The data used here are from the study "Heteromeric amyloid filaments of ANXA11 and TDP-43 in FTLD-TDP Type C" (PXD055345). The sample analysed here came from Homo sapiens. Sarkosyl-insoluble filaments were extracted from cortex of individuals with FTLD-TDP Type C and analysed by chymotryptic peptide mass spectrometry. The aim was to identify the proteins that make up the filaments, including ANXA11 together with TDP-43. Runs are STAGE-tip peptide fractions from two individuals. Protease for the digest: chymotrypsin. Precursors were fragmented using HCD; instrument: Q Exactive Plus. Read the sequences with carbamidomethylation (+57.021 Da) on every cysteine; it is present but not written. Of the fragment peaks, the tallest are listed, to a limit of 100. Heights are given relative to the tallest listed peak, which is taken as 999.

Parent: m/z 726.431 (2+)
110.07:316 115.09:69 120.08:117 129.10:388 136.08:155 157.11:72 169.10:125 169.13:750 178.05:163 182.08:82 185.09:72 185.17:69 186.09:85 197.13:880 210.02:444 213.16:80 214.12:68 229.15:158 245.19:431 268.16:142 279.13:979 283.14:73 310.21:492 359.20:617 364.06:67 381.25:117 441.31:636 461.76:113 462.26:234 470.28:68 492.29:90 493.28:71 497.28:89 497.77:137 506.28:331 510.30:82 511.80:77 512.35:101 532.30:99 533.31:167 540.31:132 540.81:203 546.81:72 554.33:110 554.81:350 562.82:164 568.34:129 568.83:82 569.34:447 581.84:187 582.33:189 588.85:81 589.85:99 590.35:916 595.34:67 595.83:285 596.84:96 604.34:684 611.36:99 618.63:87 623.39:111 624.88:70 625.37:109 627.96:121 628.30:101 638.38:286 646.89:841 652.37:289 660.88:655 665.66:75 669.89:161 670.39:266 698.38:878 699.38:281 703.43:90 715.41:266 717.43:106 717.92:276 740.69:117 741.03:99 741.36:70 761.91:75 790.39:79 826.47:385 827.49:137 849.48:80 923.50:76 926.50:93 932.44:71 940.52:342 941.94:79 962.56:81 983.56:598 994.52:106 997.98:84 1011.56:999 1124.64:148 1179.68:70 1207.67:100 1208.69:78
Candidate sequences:
* RTTPLEKNAPVLL (secure)
Modified residues: none
Calculated monoisotopic mass: 1450.8508 Da
Share of listed intensity explained: 45%
Species: Homo sapiens
Stretches of unproven order: R1-T3, P4-L5
Peak annotations:
245.19  y2
268.16  internal APV
283.14  internal NAP
310.21  internal PVL
359.20  b3
381.25  internal APVL
441.31  y4
461.76  b8-H2O(2+)
497.28  b9-H2O(2+)
497.77  b9-NH3(2+)
506.28  b9(2+)
512.35  y5
554.81  b10(2+)
569.34  b5
588.85  y11-H2O(2+)
595.34  b11-H2O(2+)
595.83  b11-NH3(2+)
604.34  b11(2+)
652.37  b12-NH3(2+)
660.88  b12(2+)
670.39  a6
698.38  b6
717.43  parent-H2O(2+)
717.92  parent-NH3(2+)
826.47  b7
923.50  b8-NH3
940.52  b8
983.56  a9
994.52  b9-NH3
1011.56  b9
1179.68  a11
1207.67  b11